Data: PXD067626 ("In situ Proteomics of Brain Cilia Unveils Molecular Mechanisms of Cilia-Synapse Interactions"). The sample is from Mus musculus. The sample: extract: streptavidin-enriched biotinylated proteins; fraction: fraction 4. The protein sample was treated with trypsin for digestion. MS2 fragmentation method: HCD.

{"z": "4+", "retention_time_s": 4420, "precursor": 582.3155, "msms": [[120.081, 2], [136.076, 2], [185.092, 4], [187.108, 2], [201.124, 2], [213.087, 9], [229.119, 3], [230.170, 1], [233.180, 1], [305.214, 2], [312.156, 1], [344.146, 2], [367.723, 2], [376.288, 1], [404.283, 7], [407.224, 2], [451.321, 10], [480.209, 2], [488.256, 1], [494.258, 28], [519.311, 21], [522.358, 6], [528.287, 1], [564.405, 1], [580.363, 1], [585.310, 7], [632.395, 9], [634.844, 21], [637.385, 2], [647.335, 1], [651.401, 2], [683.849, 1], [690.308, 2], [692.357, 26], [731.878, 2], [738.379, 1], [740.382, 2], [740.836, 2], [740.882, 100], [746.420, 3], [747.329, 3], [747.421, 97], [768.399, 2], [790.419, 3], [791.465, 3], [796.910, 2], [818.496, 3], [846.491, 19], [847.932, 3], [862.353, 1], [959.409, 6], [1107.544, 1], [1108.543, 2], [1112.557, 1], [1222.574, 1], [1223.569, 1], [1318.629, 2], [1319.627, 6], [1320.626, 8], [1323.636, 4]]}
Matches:
1. (+304.21)-VDIDVPDVNIEGPDAK(+304.21) with a sodium ion in place of a proton (+21.982 Da) (unlocalised), probability 0.90
Source protein: AHNAK nucleoprotein (Ahnak, E9Q616)
Precursor neutral mass: 2325.233 Da
Ions assigned:
* 185.092 = int PD-CO
* 201.124 = int DI-CO
* 213.087 = int PD
* 229.119 = int DI
* 305.214 = tag ion
* 312.156 = int DVP
* 344.146 = int DID
* 367.723 = y4^2
* 376.288 = a1
* 404.283 = b1
* 451.321 = y1
* 519.311 = b2
* 522.358 = y2
* 528.287 = y7^2
* 585.310 = y8^2
* 632.395 = b3
* 634.844 = y9^2
* 637.385 = y3
* 683.849 = y10-NH3^2
* 690.308 = int PDVNIE(+21.98)
* 692.357 = y10^2
* 731.878 = y11-H2O^2
* 740.882 = y11^2
* 747.421 = b4
* 790.419 = y12^2
* 791.465 = y5
* 818.496 = a5
* 846.491 = b5
* 847.932 = y13^2